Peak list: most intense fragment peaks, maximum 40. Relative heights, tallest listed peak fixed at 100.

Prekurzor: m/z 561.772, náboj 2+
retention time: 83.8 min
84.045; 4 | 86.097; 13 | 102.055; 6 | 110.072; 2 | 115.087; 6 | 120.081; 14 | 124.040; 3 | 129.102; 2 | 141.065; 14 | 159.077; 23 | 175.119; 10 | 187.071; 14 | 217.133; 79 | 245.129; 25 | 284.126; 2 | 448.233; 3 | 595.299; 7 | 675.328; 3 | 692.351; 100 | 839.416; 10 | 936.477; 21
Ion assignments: {"175.119": "y1+", "448.233": "y3+", "595.299": "y4+", "692.351": "y5+", "839.416": "y6+", "936.477": "y7+", "187.071": "b2+", "284.126": "b3+", "675.328": "y5-NH3+", "159.077": "a2+", "217.133": "int. PF-CO", "245.129": "int. PF", "84.045": "imm E-H2O", "102.055": "imm E", "120.081": "imm F"}
Rank 1: GEPFPFSWR
Match probability: 99%
Mods: none
Formula: C55H71N13O13
Intensity explained: 89%
Cleavages seen: 6 of 8
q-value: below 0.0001
Observed mass: 1121.529 Da
Residues whose order the peaks leave open: G1-E2, S7-W8

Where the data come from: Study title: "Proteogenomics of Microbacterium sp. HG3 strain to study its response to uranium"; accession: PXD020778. The sample material stems from Microbacterium sp. The sample: strain: HG3. The digest was prepared with trypsin. Instrument used: Q Exactive HF.